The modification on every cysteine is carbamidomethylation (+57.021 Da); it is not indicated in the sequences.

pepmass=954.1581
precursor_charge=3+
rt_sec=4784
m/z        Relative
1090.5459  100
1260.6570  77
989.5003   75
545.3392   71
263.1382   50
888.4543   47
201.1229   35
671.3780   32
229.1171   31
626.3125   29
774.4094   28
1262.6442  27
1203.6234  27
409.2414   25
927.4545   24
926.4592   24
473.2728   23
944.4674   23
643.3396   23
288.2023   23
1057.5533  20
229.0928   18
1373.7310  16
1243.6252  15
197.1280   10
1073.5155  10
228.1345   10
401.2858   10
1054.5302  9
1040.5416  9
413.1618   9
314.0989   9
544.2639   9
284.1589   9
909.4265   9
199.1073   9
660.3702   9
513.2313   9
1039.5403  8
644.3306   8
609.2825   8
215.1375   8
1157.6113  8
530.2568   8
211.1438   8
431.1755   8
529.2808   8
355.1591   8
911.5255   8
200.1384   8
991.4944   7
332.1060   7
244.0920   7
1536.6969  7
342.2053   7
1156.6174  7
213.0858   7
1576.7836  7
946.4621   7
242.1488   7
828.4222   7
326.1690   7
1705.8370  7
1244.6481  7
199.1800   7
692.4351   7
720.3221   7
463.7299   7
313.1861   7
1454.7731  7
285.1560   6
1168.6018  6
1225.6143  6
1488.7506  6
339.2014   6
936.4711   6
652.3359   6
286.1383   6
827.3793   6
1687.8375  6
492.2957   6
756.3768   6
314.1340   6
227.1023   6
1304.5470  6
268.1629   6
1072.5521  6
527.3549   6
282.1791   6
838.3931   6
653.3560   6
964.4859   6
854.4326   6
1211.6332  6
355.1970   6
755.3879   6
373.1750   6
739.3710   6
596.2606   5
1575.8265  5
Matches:
1) TSLNNIETAIVESDLGLTTNNDGSIIR 99%
Molecular formula: C119H202N34O47 | Mass error: +2.2 ppm | Cleavages seen: 17 of 26 | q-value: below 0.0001 | Protein: Ribosome recycling factor domain-containing protein (PTTT1_LOCUS36658, A0A8J9T1D8) | Order taken from the database: T1-N5, E7-A9, E12-S13, G23-S24, I26-R27
What each peak is:
m/z 197.1280: internal-LT-18
m/z 200.1384: internal-LN-28
m/z 201.1229: internal-SL
m/z 215.1375: internal-LT
m/z 228.1345: internal-LN
m/z 229.0928: internal-NN
m/z 229.1171: internal-VE
m/z 284.1589: b3-18
m/z 286.1383: internal-DLG
m/z 288.2023: y2
m/z 314.0989: internal-ESD-18
m/z 332.1060: internal-ESD
m/z 401.2858: y3
m/z 431.1755: internal-VESD
m/z 513.2313: b5-17
m/z 530.2568: b5
m/z 545.3392: y5
m/z 626.3125: b6-17
m/z 643.3396: b6
m/z 660.3702: y6
m/z 774.4094: y7
m/z 888.4543: y8
m/z 926.4592: b9-18
m/z 927.4545: b9-18 iso1
m/z 944.4674: b9
m/z 989.5003: y9
m/z 1039.5403: b10-18
m/z 1040.5416: b10-18 iso1
m/z 1057.5533: b10
m/z 1073.5155: y10-17
m/z 1090.5459: y10
m/z 1156.6174: b11
m/z 1157.6113: b11 iso1
m/z 1203.6234: y11
m/z 1243.6252: y12-17
m/z 1260.6570: y12
m/z 1373.7310: y13
m/z 1488.7506: y14

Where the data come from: Derived from Phaeodactylum tricornutum. Sample conditions: material: cells. Digested with trypsin. Data were collected on Q Exactive Plus.